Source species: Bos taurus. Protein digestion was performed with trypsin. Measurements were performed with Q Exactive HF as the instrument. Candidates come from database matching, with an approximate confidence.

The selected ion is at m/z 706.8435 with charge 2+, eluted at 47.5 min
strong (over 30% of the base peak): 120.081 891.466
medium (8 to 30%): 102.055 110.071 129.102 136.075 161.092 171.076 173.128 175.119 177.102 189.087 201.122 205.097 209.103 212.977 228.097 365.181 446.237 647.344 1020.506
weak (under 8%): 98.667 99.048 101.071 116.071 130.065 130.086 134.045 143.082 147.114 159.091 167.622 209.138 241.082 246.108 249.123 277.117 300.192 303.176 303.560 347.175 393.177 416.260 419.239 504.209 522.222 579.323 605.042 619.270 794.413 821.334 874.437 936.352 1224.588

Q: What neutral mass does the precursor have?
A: 1411.672 Da, calculated as (m/z − 1.00728) × 2.

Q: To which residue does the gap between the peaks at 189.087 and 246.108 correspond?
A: A residue mass of 57.021, that of glycine (G), matches the observed gap of 57.021.

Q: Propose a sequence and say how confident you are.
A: STGFEPSQYLQR (confidence 99%)

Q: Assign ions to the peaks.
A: 891.466 [y7], 120.081 [immonium F], 1020.506 [y8], 189.087 [b2], 365.181 [a4], 446.237 [y7++], 175.119 [y1], 177.102 [int(GF-CO)], 228.097 [b3-H2O], 102.055 [immonium E], 205.097 [int(GF)], 161.092 [a2], 171.076 [b2-H2O], 136.075 [immonium Y], 579.323 [y4], 277.117 [int(FE)], 794.413 [y6], 246.108 [b3], 249.123 [int(FE-CO)], 1224.588 [y10], 303.176 [y2], 416.260 [y3], 101.071 [immonium Q], 393.177 [b4], 504.209 [b5-H2O], 522.222 [b5], 874.437 [y7-NH3], 619.270 [b6]

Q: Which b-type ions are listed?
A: b2, b3, b4, b5 and b6.

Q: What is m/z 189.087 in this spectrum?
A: m/z 189.087 represents b2, namely the first 2 residues (ST), charge 1+.

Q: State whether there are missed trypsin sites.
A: No missed sites.

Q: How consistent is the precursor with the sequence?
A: The computed m/z is 706.8439; the error is therefore -0.5 ppm.